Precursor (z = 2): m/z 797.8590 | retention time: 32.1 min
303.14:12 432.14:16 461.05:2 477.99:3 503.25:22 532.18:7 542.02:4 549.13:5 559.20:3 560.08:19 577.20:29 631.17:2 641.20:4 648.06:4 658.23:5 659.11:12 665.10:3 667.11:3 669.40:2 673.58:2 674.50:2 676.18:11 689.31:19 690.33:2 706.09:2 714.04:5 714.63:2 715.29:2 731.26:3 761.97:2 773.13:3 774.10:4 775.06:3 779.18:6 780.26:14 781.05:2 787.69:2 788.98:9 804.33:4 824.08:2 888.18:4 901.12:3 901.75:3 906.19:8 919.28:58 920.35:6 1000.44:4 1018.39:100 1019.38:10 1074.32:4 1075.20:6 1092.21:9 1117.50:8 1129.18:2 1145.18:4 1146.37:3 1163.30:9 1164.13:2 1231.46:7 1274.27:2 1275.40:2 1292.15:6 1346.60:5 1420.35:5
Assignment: FTDNVVDDWAEQR
Confidence: 99%
Modified residues: none; Molecular formula: C69H99N19O25; Calculated mass: 1593.7059 Da; Precursor error: -1.6 ppm; Intensity explained: 79%; Cleavages seen: 11 of 12; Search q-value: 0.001; From protein: A-type ATP synthase subunit A (atpA, Q9HNE3); Organism: Halobacterium salinarum; Observed mass: 1593.703 Da; Order not shown by the fragments: F1-T2
Identified fragments: {"303.14": "y2+", "432.14": "y3+", "461.05": "b4-NH3+", "477.99": "b4+", "503.25": "y4+", "549.13": "a5+", "560.08": "b5-NH3+", "577.20": "b5+", "658.23": "b6-H2O+", "659.11": "b6-NH3+", "676.18": "b6+", "689.31": "y5+", "690.33": "y5+ isotope", "773.13": "b7-H2O+", "774.10": "b7-NH3+", "788.98": "p-H2O++", "804.33": "y6+", "888.18": "b8-H2O+", "906.19": "b8+", "919.28": "y7+", "920.35": "y7+ isotope", "1000.44": "y8-H2O+", "1018.39": "y8+", "1019.38": "y8+ isotope", "1074.32": "b9-H2O+", "1092.21": "b9+", "1117.50": "y9+", "1163.30": "b10+", "1164.13": "b10+ isotope", "1231.46": "y10+", "1275.40": "b11-NH3+", "1346.60": "y11+", "1420.35": "b12+"}

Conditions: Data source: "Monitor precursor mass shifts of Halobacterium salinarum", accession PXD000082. Species in the dataset: Halobacterium salinarum and Homo sapiens. The study monitors systematic precursor mass shifts in high-resolution LC-MS/MS proteomics data, using tryptic digests of Halobacterium salinarum NRC-1 lysates, including a gas vesicle-depleted lysate, and human lung adenocarcinoma cell line lysates. This run is a gas vesicle-depleted lysate of H. salinarum NRC-1. Sample details: strain: NRC-1; material: gas vesicle-depleted cell lysate; medium: complex Halobacterium medium with trace metals (CM+). Proteolysis: trypsin. For these measurements the instrument was LTQ Orbitrap and fragmentation was done by CID. Fragments were measured at unit resolution, so match them within 0.5 m/z.